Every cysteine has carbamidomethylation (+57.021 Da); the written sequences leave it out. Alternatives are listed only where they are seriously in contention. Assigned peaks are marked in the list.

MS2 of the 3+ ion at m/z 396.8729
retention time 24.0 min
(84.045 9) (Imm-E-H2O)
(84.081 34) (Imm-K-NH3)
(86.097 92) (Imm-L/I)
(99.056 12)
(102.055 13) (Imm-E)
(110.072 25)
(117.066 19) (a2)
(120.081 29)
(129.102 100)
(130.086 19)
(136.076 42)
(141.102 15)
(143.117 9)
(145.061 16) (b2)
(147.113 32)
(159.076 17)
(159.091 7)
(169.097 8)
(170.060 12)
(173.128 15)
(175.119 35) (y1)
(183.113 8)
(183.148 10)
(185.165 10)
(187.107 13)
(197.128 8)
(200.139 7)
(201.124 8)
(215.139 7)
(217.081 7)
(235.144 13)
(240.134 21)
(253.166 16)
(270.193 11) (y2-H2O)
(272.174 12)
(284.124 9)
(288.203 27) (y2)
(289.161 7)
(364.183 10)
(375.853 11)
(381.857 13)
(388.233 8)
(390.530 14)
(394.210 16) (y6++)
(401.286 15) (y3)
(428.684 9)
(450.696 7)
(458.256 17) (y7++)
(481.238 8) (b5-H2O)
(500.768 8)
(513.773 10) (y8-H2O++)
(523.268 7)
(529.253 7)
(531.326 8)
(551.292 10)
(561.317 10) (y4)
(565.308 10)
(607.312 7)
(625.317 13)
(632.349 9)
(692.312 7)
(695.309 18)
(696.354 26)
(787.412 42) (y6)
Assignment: GSEKPECILR (firm, 99%)
Modifications: only the fixed ones
Formula: C49H85N15O17S
Calculated mass: 1187.5969 Da
Share of listed intensity explained: 35%
Backbone bonds with an ion: 7 of 9
Source protein: UDP-glucose 4-epimerase (100113855, A0A7M7QAU0)
Position in protein: 46-55
Species: Nasonia vitripennis

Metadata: Organism(s): Nasonia vitripennis. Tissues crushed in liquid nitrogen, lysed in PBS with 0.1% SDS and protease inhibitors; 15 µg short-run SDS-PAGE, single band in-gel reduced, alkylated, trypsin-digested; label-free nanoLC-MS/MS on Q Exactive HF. Protein digestion was performed with trypsin. For these measurements the instrument was Q Exactive HF.